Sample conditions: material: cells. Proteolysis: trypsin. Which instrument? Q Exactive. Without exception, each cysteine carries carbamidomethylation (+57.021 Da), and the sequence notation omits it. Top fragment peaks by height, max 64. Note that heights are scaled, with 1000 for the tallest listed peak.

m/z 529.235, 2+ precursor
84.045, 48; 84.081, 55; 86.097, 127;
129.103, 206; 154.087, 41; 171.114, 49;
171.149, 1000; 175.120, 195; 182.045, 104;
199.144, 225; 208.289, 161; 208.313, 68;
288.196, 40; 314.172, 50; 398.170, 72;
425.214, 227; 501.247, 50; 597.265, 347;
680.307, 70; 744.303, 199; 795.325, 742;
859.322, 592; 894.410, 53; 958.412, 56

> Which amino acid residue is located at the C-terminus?
Arginine (R)

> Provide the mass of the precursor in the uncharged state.
Taking the proton mass 1.00728 off the m/z and then multiplying by 2 gives 1056.455 Da.

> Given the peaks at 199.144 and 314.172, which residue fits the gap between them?
The two peaks differ by 115.028; this matches aspartate (D), residue mass 115.027.

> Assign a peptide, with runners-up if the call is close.
- VVDM[+15.9949]GDYSR 99%

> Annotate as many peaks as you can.
171.149 [a2] | 175.120 [y1] | 199.144 [b2] | 314.172 [b3] | 425.214 [y3] | 597.265 [y5] | 744.303 [y6] | 795.325 [y7-CH4SO] | 859.322 [y7] | 958.412 [y8]

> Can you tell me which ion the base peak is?
For m/z 171.149, the assignment is a2: the first 2 residues (VV), charge 1+, minus CO.

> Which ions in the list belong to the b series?
b2 and b3.

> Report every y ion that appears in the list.
y1, y3, y5, y6, y7 and y8.

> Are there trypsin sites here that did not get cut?
There are none.